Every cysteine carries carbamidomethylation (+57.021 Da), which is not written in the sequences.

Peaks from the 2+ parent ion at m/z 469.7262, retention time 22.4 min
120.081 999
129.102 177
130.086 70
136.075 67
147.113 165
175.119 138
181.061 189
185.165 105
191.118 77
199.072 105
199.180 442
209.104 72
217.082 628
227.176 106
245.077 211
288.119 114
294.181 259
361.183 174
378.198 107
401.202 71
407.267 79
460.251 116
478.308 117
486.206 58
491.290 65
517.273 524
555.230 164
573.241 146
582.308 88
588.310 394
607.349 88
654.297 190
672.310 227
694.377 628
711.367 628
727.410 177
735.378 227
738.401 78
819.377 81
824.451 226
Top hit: DESEALFK
Probability correct: 0.99
PTMs: none
Mass error: -1.5 ppm
Matched intensity: 42%
Measured neutral mass: 937.438 Da
Peak labels: y1 (147.113) | y2 (294.181) | y3 (407.267) | y4 (478.308) | y5 (607.349) | y6 (694.377) | b2 (245.077) | y1-H2O (129.102) | y1-NH3 (130.086) | a2 (217.082) | internal SEA (288.119) | internal SEAL (401.202) | F immonium (120.081)

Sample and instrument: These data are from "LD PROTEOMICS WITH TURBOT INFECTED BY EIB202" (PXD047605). The origin of the sample is Scophthalmus maximus. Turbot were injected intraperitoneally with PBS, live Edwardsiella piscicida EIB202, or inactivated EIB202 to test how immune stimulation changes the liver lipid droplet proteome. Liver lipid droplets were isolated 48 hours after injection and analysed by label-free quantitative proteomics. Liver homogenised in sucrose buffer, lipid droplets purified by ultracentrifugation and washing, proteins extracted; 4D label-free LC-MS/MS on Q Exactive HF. Proteolysis: trypsin. Recorded with HCD fragmentation (instrument: Q Exactive HF).